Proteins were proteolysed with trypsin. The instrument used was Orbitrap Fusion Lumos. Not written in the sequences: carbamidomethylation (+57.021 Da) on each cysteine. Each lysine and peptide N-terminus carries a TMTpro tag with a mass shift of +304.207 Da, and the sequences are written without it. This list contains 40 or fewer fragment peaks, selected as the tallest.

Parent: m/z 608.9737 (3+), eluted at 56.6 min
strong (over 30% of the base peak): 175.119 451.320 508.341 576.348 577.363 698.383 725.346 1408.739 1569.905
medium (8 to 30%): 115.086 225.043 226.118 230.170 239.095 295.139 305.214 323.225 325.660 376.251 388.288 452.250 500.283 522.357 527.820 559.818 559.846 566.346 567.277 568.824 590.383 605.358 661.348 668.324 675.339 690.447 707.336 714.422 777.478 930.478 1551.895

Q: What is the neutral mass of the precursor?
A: Take the m/z, subtract 1.00728, multiply what remains by 3, and you get 1823.899 Da.

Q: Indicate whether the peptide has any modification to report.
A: Yes, record oxidation on M1 and phosphorylation on S9.

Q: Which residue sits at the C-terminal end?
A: Lysine (K)

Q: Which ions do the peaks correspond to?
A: 226.118: PQ internal, 305.214: intact tag, 451.320: y1, 452.250: b1, 508.341: y2, 567.277: b2, 577.363: y3-H3PO4, 661.348: b4-CH4SO, 668.324: b3, 675.339: y3, 690.447: y4-H3PO4, 707.336: b4-H2O, 725.346: b4, 777.478: y5-H3PO4

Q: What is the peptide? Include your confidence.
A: M(ox)DTGPQSLS(ph)GK
Estimated confidence: near certain, 99%

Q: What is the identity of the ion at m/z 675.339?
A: m/z: 675.339 | Ion: y3 | Description: the last 3 residues (SGK), charge 1+

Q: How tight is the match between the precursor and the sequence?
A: By calculation the m/z is 608.9735, which means an error of +0.4 ppm.

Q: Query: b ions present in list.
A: b1, b2, b3 and b4.

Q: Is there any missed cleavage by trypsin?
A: The peptide contains none.